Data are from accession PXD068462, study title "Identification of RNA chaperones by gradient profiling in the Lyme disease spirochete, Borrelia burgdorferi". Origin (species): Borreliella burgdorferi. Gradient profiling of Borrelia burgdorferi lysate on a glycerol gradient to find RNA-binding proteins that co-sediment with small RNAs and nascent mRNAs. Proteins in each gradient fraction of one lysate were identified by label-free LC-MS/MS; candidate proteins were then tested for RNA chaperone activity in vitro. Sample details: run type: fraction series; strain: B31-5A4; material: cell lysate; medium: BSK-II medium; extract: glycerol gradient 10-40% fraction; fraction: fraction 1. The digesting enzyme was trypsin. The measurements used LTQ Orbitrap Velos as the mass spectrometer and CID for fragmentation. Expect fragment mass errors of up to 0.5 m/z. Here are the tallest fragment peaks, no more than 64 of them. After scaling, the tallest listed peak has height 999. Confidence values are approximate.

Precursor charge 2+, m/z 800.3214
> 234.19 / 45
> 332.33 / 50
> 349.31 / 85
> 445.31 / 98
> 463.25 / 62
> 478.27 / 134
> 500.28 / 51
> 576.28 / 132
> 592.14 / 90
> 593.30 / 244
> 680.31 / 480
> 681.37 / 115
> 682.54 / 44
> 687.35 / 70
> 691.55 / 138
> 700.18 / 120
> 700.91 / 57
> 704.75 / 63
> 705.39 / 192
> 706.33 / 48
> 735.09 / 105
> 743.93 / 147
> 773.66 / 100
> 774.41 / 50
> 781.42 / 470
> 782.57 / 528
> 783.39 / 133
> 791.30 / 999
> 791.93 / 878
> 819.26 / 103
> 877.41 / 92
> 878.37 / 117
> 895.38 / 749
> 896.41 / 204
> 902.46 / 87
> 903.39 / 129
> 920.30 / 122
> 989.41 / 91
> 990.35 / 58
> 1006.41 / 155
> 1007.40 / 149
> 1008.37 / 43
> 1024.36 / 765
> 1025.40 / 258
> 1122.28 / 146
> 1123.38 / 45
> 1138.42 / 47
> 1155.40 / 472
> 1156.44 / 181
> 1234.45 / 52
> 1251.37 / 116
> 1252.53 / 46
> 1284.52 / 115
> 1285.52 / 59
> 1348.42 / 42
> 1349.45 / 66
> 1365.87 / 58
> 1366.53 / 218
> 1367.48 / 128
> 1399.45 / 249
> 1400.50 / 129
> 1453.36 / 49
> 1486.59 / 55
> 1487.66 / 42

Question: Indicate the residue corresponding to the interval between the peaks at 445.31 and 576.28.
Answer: Observed difference: 130.97. Matching residue: methionine (M). Residue mass: 131.04.

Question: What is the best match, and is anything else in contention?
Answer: ISDEMENTSDEDSK
Estimated confidence: 0.99

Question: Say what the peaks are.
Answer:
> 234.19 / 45 y2
> 332.33 / 50 unknown
> 349.31 / 85 y3
> 445.31 / 98 b4
> 463.25 / 62 unknown
> 478.27 / 134 y4
> 500.28 / 51 unknown
> 576.28 / 132 b5
> 592.14 / 90 unknown
> 593.30 / 244 y5
> 680.31 / 480 y6
> 681.37 / 115 y6 M+1
> 682.54 / 44 unknown
> 687.35 / 70 b6-18
> 691.55 / 138 unknown
> 700.18 / 120 unknown
> 700.91 / 57 unknown
> 704.75 / 63 unknown
> 705.39 / 192 b6
> 706.33 / 48 b6 M+1
> 735.09 / 105 unknown
> 743.93 / 147 y13(2+)
> 773.66 / 100 unknown
> 774.41 / 50 unknown
> 781.42 / 470 y7
> 782.57 / 528 unknown
> 783.39 / 133 unknown
> 791.30 / 999 p-18(2+)
> 791.93 / 878 unknown
> 819.26 / 103 b7
> 877.41 / 92 y8-18
> 878.37 / 117 y8-17
> 895.38 / 749 y8
> 896.41 / 204 y8 M+1
> 902.46 / 87 b8-18
> 903.39 / 129 b8-17
> 920.30 / 122 b8
> 989.41 / 91 b9-18
> 990.35 / 58 unknown
> 1006.41 / 155 y9-18
> 1007.40 / 149 unknown
> 1008.37 / 43 unknown
> 1024.36 / 765 y9
> 1025.40 / 258 y9 M+1
> 1122.28 / 146 unknown
> 1123.38 / 45 unknown
> 1138.42 / 47 y10-17
> 1155.40 / 472 y10
> 1156.44 / 181 y10 M+1
> 1234.45 / 52 b11-17
> 1251.37 / 116 b11
> 1252.53 / 46 b11 M+1
> 1284.52 / 115 y11
> 1285.52 / 59 y11 M+1
> 1348.42 / 42 b12-18
> 1349.45 / 66 b12-17
> 1365.87 / 58 unknown
> 1366.53 / 218 b12
> 1367.48 / 128 b12 M+1
> 1399.45 / 249 y12
> 1400.50 / 129 y12 M+1
> 1453.36 / 49 unknown
> 1486.59 / 55 y13
> 1487.66 / 42 y13 M+1

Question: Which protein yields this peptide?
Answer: 6.6 kDa lipoprotein (Q57472), residues 23 to 36 (shared; other genes: 1).

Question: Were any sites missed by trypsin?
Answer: It has none.

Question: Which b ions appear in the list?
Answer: b4, b5, b6, b7, b8, b11 and b12.